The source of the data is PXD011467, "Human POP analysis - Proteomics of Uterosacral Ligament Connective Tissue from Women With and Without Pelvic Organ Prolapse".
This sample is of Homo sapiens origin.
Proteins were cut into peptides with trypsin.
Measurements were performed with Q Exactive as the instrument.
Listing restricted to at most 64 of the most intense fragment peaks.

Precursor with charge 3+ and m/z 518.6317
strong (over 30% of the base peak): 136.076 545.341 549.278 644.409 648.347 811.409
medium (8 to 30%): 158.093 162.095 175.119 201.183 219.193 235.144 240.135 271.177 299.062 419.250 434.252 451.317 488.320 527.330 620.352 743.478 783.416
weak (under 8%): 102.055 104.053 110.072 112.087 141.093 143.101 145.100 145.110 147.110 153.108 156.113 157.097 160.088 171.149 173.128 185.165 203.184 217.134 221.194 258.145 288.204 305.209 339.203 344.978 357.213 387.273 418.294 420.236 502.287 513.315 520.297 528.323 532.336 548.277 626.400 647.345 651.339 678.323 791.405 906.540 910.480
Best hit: [iTRAQ8plex]-EDVYVVGTVLR (high)
Calculated mass: 1552.8768 Da | Mass error: -2.2 ppm | Bond coverage: 10 of 10 | Source protein: C4b-binding protein alpha chain (C4BPA, P04003) | Species: Homo sapiens | Observed mass: 1552.873 Da | Order not fixed by the main ion series: none
Ions assigned:
102.055: immonium E
112.087: immonium R-NH3
136.076: immonium Y
157.097: internal-VG
158.093: y1-NH3+
175.119: y1+
240.135: internal-VGT-H2O
258.145: internal-VGT
271.177: y2-NH3+
288.204: y2+
357.213: internal-VVGT
387.273: y3+
434.252: b1+
488.320: y4+
527.330: y5-H2O+
528.323: y5-NH3+
545.341: y5+
549.278: b2+
620.352: a3+
626.400: y6-H2O+
644.409: y6+
648.347: b3+
743.478: y7+
783.416: a4+
811.409: b4+
906.540: y8+
910.480: b5+